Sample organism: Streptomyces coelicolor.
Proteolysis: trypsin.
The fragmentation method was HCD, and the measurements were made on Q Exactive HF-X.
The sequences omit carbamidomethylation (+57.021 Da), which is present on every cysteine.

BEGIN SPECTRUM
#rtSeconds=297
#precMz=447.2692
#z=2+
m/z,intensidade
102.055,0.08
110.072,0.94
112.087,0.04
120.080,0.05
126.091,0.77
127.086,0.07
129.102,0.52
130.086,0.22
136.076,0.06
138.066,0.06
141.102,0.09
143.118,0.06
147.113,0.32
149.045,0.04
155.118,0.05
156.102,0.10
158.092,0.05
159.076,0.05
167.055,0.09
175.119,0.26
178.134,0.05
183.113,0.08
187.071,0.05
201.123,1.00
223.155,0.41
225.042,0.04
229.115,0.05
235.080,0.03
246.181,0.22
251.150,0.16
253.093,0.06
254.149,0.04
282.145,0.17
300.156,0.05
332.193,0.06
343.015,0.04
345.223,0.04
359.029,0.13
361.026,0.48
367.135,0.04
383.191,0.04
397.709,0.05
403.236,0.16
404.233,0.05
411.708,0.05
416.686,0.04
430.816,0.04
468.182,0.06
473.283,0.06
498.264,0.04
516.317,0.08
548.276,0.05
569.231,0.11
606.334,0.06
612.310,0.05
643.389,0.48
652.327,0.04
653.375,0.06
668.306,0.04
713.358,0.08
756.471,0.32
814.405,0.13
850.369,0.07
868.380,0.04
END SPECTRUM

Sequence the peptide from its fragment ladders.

Precursor at m/z 447.2692 and 2+, hence neutral mass 892.524 Da.

Reading from the C-terminal end, the y series starts at water plus a proton (19.018):
y1 175.119: +156.101 = R
y 473.283: +298.164 = a gap that this step does not resolve
y 643.389: +170.106 = a gap that could be A + V, or G + L/I
y 756.471: +113.082 = L/I
Step from the final y ion to the whole peptide (MH+): 137.06 = H

Starting from a proton (1.007), the b series reads from the N-terminus:
b2 251.150: +250.143 = a gap that could be H + L/I
b 606.334: +355.184 = a gap that this step does not resolve
Subtract the last b ion from the whole peptide (MH+, less water): 269.19 = a gap that could be L/I + R

The complement of y 473.283 lies 185.08 from b 606.334: a gap that could be A + N, or G + Q
The complement of y 175.119 lies 113.09 from b 606.334: L/I

The steps fix HL<170.106><185.08>LR, where a mass stands for residues that they leave open. Leu and Ile weigh the same, so both are written L.

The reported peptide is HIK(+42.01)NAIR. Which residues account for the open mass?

The gap of 170.106 is K(+42.01), calculated 170.106.
The gap of 185.08 is NA, calculated 185.080.
Peptide mass: 892.524 Da (calculated).

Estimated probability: 99%
Peak labels:
110.072  immonium H
112.087  immonium R-NH3
126.091  immonium K(ac)-NH3
143.118  immonium K(ac)
158.092  y1-NH3
175.119  y1
223.155  a2
251.150  b2
404.233  b3-NH3
473.283  y4
606.334  b5
643.389  y5
756.471  y6